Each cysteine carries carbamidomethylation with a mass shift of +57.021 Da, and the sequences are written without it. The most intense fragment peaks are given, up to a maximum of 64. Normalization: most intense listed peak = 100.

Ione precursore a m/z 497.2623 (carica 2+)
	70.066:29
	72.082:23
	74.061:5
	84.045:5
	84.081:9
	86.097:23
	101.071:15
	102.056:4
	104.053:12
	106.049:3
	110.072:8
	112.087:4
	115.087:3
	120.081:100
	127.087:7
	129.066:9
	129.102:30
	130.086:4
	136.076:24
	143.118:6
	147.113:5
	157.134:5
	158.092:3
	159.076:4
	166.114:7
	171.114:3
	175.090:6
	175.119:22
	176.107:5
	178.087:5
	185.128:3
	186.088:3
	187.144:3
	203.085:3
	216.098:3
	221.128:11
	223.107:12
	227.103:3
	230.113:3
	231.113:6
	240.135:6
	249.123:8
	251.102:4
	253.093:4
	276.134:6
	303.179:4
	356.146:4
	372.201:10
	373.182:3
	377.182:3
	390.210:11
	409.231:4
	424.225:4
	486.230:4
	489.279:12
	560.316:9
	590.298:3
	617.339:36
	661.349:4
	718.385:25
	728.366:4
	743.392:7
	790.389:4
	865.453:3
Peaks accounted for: 72.082 (imm. V) | 74.061 (imm. T) | 84.045 (imm. Q-NH3) | 101.071 (a2) | 112.087 (imm. R-NH3) | 120.081 (imm. F) | 129.066 (b2) | 143.118 (internal AV-CO) | 158.092 (y1-NH3) | 159.076 (internal TG) | 171.114 (internal AV) | 175.119 (y1) | 216.098 (internal SQ) | 221.128 (internal FT-CO) | 230.113 (internal TGA) | 231.113 (internal FT-H2O) | 249.123 (internal FT) | 276.134 (b3) | 303.179 (y2) | 372.201 (y3-H2O) | 373.182 (y3-NH3) | 377.182 (b4) | 390.210 (y3) | 424.225 (y8-H2O++) | 489.279 (y4) | 560.316 (y5) | 617.339 (y6) | 718.385 (y7) | 865.453 (y8)
Suggested sequence: GAFTGAVSQR (0.90)
PTMs: none
Calculated monoisotopic mass: 992.5039 Da
Mass error: +6.1 ppm
Backbone bonds with an ion: 8 of 9
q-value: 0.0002
Measured neutral mass: 992.510 Da
Residues whose order the peaks leave open: G1-A2

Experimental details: Sampled organism(s): Myxococcus xanthus DK 1622. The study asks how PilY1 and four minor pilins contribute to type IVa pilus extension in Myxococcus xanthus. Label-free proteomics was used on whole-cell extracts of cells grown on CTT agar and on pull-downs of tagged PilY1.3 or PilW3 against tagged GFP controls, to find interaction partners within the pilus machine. Conditions of this sample: strain: DK1622 derivative. The proteins underwent trypsin digestion. Instrument of acquisition: Q Exactive.